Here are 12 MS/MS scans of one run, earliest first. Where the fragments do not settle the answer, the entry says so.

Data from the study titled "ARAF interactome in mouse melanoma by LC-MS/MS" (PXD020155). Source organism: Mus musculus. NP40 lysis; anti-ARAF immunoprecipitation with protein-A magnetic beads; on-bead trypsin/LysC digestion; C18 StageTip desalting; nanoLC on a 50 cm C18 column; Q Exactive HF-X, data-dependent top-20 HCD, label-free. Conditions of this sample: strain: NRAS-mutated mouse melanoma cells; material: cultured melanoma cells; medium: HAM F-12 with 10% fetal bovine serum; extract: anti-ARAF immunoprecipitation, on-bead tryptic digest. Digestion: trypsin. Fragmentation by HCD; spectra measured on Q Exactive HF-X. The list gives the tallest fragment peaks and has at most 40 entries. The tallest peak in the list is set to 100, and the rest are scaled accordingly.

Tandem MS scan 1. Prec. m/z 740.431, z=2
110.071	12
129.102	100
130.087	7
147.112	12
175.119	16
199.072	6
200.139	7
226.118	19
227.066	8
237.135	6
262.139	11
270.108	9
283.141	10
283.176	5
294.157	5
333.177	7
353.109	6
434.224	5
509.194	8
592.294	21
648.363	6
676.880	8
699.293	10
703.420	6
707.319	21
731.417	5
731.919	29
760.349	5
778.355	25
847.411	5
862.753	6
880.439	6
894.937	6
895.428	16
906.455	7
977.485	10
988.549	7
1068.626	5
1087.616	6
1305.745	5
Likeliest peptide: VASHAVRQPVFLR (0.60)
Fragment matches: immonium H at 110.071 | y1 at 175.119 | prec-H2O++ at 731.417 | prec-NH3++ at 731.919 | y9-NH3 at 1068.626 | b12 at 1305.745

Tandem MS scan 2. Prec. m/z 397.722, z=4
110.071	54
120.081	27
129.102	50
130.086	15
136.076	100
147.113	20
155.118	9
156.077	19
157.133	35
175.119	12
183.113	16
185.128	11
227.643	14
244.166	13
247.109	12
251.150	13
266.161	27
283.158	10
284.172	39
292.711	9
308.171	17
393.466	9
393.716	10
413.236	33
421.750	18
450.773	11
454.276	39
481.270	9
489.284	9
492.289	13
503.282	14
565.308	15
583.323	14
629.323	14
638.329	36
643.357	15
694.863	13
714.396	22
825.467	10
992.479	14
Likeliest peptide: KALMRLEYEGLHK (0.99)
Molecular formula: C71H118N20O19S | Calculated monoisotopic mass: 1586.8603 Da | Source protein: E3 ubiquitin-protein ligase MYCBP2 (Mycbp2, Q7TPH6)
Fragment matches: immonium H at 110.071 | y1-H2O at 129.102 | y1-NH3 at 130.086 | immonium Y at 136.076 | y1 at 147.113 | int. AL-CO at 157.133 | b2-NH3 at 183.113 | int. AL at 185.128 | y4++ at 227.643 | int. LH at 251.150 | y2-H2O at 266.161 | y5-H2O++ at 283.158 | y2 at 284.172 | int. GLH at 308.171 | prec-NH3++++ at 393.466 | prec-NH3++++ iso1 at 393.716 | b7-NH3++ at 413.236 | b7++ at 421.750 | y4 at 454.276 | b8++ at 503.282 | y5-H2O at 565.308 | y5 at 583.323 | y10-H2O++ at 629.323 | y10++ at 638.329 | b7-NH3 at 825.467

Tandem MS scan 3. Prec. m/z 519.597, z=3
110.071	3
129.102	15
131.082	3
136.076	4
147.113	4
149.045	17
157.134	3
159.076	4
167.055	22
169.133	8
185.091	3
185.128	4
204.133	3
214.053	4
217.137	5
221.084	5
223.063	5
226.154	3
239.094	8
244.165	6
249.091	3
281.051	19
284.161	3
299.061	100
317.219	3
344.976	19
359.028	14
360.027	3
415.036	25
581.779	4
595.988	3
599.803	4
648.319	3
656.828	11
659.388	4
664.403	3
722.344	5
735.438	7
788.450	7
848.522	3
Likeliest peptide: LMNSGTAHDWRLR (0.90)
Molecular formula: C66H105N23O19S | Calculated monoisotopic mass: 1555.7678 Da | Source protein: Transcription initiation factor TFIID subunit 2 (Taf2, Q8C176)
Fragment matches: immonium H at 110.071 | a2 at 217.137 | y10++ at 599.803 | y11-NH3++ at 648.319 | y11++ at 656.828 | y12++ at 722.344

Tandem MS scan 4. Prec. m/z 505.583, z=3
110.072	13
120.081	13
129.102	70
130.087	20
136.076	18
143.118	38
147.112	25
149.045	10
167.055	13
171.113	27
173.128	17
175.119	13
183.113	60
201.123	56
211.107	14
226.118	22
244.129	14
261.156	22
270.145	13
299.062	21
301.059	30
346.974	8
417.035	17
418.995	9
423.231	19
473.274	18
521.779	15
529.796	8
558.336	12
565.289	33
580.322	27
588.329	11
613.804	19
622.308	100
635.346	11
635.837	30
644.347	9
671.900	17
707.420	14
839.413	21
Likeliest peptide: DGVNSANRYYLSR (0.90)
Molecular formula: C64H99N21O22 | Calculated monoisotopic mass: 1513.7274 Da | Source protein: Phosphatidylinositide phosphatase SAC2 (Inpp5f, Q8CDA1)
Fragment matches: immonium Y at 136.076 | y1 at 175.119 | a3 at 244.129 | y8++ at 521.779 | y9++ at 565.289 | y10-NH3++ at 613.804 | y10++ at 622.308

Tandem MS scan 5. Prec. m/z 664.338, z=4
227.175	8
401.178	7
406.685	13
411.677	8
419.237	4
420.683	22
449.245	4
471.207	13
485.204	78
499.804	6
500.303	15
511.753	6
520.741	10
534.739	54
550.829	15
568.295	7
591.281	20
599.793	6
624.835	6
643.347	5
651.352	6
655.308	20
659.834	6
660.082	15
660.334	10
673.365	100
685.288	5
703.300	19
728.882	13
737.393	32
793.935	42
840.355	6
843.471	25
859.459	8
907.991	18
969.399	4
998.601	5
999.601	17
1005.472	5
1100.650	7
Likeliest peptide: REDQSSHEVLQPLLSSSEGRPFR (0.99)
Molecular formula: C112H180N36O39 | Calculated monoisotopic mass: 2653.3208 Da | Source protein: HECT domain E3 ubiquitin protein ligase 4 (Hectd4, E9Q2E4)
Fragment matches: int. LL at 227.175 | b3 at 401.178 | b7-H2O++ at 411.677 | y3 at 419.237 | b7++ at 420.683 | y12+++ at 449.245 | b8++ at 485.204 | y9++ at 511.753 | b9++ at 534.739 | y10++ at 568.295 | b10++ at 591.281 | y11++ at 624.835 | y17+++ at 651.352 | b11++ at 655.308 | prec-H2O++++ at 659.834 | prec-NH3++++ at 660.082 | prec-NH3++++ iso1 at 660.334 | y12++ at 673.365 | b6-H2O at 685.288 | b6 at 703.300 | y13-NH3++ at 728.882 | y13++ at 737.393 | y14++ at 793.935 | b7 at 840.355 | y15++ at 843.471 | y16++ at 907.991 | b8 at 969.399 | y9-NH3 at 1005.472

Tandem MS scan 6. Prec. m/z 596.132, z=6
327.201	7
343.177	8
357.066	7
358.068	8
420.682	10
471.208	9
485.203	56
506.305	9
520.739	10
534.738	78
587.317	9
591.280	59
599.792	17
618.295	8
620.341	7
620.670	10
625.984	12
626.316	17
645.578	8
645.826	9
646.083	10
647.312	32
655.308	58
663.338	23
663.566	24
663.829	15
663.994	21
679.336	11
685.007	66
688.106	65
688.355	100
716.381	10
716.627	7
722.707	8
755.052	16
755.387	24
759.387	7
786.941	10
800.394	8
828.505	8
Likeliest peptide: REDQSSHEVLQPLLSSSEGRPFRLGTGANM[Oxidation]EK (0.90)
Molecular formula: C149H243N47O53S | Calculated monoisotopic mass: 3570.7485 Da | Source protein: HECT domain E3 ubiquitin protein ligase 4 (Hectd4, E9Q2E4)
Fragment matches: b7++ at 420.682 | b8++ at 485.203 | b9++ at 534.738 | b10++ at 591.280 | y18+++ at 647.312 | b11++ at 655.308 | y19+++ at 685.007 | y20+++ at 722.707 | y21+++ at 755.052 | y21+++ iso1 at 755.387

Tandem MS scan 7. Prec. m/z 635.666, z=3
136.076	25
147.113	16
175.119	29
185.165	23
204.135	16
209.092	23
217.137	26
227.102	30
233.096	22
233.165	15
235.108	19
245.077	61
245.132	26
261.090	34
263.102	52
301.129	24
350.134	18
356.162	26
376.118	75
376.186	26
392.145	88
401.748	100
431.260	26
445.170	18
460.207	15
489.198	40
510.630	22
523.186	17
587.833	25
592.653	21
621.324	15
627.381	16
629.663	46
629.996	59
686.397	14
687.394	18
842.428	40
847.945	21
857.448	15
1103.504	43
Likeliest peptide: EMDRETLIDVARTSLR (0.90)
Molecular formula: C78H137N25O28S | Calculated monoisotopic mass: 1903.9786 Da | Source protein: T-complex protein 1 subunit zeta (Cct6a, P80317)
Fragment matches: y1 at 175.119 | a2 at 233.096 | b2 at 261.090 | b3 at 376.118 | y7++ at 401.748 | y13+++ at 510.630 | y15+++ at 592.653 | prec-H2O+++ at 629.663 | prec-NH3+++ at 629.996 | y6-NH3 at 686.397 | y12++ at 687.394 | b9 at 1103.504

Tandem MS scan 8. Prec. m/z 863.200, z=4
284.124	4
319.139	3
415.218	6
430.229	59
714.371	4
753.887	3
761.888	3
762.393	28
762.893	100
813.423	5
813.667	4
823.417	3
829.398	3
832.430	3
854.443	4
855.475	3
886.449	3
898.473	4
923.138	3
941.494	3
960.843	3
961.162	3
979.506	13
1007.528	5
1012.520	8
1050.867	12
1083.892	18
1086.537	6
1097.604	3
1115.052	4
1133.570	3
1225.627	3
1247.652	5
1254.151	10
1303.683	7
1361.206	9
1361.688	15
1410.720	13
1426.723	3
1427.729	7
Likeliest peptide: SIVDVGLAQARHPLSTRSHYFEVEIVDPGEK (0.60)
Fragment matches: int. PGE at 284.124 | b4 at 415.218 | y4 at 430.229 | y8 at 886.449 | b24+++ at 898.473 | y26+++ at 979.506 | b27+++ at 1007.528 | y27+++ at 1012.520 | y28+++ at 1050.867 | y29+++ at 1083.892

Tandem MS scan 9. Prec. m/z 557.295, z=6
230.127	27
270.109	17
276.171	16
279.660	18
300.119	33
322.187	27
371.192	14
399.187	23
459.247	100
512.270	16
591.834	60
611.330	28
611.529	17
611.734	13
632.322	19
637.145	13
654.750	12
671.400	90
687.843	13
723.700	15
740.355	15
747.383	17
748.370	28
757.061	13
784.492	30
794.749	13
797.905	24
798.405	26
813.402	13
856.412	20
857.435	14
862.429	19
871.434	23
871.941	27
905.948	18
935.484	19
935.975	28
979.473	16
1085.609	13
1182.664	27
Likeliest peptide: ASEPAGGPRREDIVDTMVFKPSDVLLVHFR (0.60)
Fragment matches: y3++ at 230.127 | b3-H2O at 270.109 | int. FK at 276.171 | y4++ at 279.660 | int. PSD at 300.119 | y2 at 322.187 | int. PSDV at 399.187 | y3 at 459.247 | int. PSDVL at 512.270 | y10++ at 591.834 | y5 at 671.400 | y9 at 1085.609 | y10 at 1182.664

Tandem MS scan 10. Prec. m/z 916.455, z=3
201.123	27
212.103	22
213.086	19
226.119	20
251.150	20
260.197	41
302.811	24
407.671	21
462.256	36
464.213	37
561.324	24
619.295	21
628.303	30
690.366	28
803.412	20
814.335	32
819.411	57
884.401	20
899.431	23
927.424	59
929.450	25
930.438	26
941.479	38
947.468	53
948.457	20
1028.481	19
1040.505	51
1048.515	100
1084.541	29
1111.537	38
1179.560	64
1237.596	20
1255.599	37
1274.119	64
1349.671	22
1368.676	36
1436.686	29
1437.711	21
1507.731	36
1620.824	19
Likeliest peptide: SIPDTYAEHLIASGLMTQEEVSDIK (0.99)
Molecular formula: C119H191N29O43S | Calculated monoisotopic mass: 2746.3371 Da | Source protein: 2-oxoadipate dehydrogenase complex component E1 (Dhtkd1, A2ATU0)
Fragment matches: b2 at 201.123 | int. PD at 213.086 | int. HL at 251.150 | y2 at 260.197 | y4 at 462.256 | y5 at 561.324 | y6 at 690.366 | y7 at 819.411 | y8-H2O at 929.450 | y8-NH3 at 930.438 | y8 at 947.468 | y9 at 1048.515 | y10 at 1179.560 | y23++ at 1274.119 | y12 at 1349.671 | y13 at 1436.686 | b14-H2O at 1437.711 | y14 at 1507.731 | y15 at 1620.824

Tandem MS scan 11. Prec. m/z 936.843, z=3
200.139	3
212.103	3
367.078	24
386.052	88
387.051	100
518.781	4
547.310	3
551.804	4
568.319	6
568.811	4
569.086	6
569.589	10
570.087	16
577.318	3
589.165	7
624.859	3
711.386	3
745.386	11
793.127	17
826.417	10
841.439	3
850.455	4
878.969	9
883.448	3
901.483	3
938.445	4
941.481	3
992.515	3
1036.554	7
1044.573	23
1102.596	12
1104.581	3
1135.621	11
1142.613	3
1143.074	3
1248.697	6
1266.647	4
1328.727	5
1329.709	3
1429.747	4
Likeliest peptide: ANRQLQDPLVIMTGNIPTWLTELGK (0.90)
Molecular formula: C125H206N34O37S | Calculated monoisotopic mass: 2807.5004 Da | Source protein: E3 ubiquitin-protein ligase TRIP12 (Trip12, G5E870)
Fragment matches: b9++ at 518.781 | y5 at 547.310 | b10++ at 568.319 | b11++ at 624.859 | b6 at 711.386 | b7 at 826.417 | b9 at 1036.554 | y9 at 1044.573 | y20-H2O++ at 1104.581 | b10 at 1135.621 | b11 at 1248.697 | y12 at 1328.727

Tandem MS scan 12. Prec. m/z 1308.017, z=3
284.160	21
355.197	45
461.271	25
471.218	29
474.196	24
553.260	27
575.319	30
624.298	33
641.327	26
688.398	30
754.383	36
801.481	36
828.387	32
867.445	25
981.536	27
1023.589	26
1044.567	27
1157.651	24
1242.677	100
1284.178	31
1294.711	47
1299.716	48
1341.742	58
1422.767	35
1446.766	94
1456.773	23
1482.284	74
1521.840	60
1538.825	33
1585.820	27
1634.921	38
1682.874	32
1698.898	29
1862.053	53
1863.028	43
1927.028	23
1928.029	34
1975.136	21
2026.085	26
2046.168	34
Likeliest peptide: TVTAWDTAIAPLDGEELIVEVLEDVPLTMHNFVRK (0.90)
Molecular formula: C177H281N43O55S | Calculated monoisotopic mass: 3921.0234 Da | Source protein: Serine/threonine-protein kinase A-Raf (Araf, P04627)
Fragment matches: b3-H2O at 284.160 | b4-H2O at 355.197 | int. TAWD at 474.196 | b8-H2O at 828.387 | y10 at 1242.677 | y22++ at 1284.178 | y11 at 1341.742 | y25++ at 1446.766 | y12 at 1456.773 | y26++ at 1482.284 | y27++ at 1538.825 | y13 at 1585.820 | y14 at 1698.898 | y16 at 1927.028 | y16 iso1 at 1928.029 | y17 at 2026.085
Apparently also in the isolation window: GADNLVAINLIVQHIQDILNGGLSK (2+), giving y5 at 461.271 | b5 at 471.218 | y6 at 575.319 | b7 at 641.327 | y7 at 688.398 | y8 at 801.481 | b10 at 981.536 | y10 at 1044.567 | y11 at 1157.651 | y12 at 1294.711 | y13 at 1422.767 | y14 at 1521.840 | y15 at 1634.921 | y17 at 1862.053 | y18 at 1975.136 | y19 at 2046.168